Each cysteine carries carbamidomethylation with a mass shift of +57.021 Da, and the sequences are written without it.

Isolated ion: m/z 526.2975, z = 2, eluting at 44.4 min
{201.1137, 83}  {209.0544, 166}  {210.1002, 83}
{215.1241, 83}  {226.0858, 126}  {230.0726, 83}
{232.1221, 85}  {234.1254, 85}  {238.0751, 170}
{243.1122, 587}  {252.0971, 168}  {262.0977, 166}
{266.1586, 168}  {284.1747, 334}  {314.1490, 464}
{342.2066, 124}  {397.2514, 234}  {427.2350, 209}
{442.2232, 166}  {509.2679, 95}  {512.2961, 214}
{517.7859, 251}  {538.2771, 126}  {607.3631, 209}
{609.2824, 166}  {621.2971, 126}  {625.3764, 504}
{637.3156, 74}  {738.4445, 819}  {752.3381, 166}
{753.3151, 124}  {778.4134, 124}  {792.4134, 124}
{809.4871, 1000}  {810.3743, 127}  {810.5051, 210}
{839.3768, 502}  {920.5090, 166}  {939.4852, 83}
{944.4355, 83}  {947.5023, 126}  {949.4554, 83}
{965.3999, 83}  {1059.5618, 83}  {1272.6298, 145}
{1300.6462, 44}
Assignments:
m/z 397.2514: y(3) +HLK
m/z 738.4445: y(6) +VIE
m/z 809.4871: y(7) +A
m/z 243.1122: b(2) +QN
m/z 314.1490: b(3) +A
m/z 792.4134: b(7)
m/z 226.0858: b(2)-NH3
m/z 509.2679: b(5)-NH3
m/z 517.7859: precursor-NH3^2
m/z 342.2066: int VIE
Rank 1: QNAVIEHLK
Posterior probability: 75%
Other candidates: QNAIVEHLK (15%)
The peaks leave doubt about the order of one residue pair.
Observed mass: 1050.580 Da

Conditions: Sample from Oncorhynchus mykiss. The sample: material: posterior intestinal mucosa; treatment: mock exposure (sterile tryptic soya broth); time: 3 days post exposure; extract: FASP tryptic digest. Enzymatic digestion was performed using trypsin. Spectrometer: TripleTOF 5600.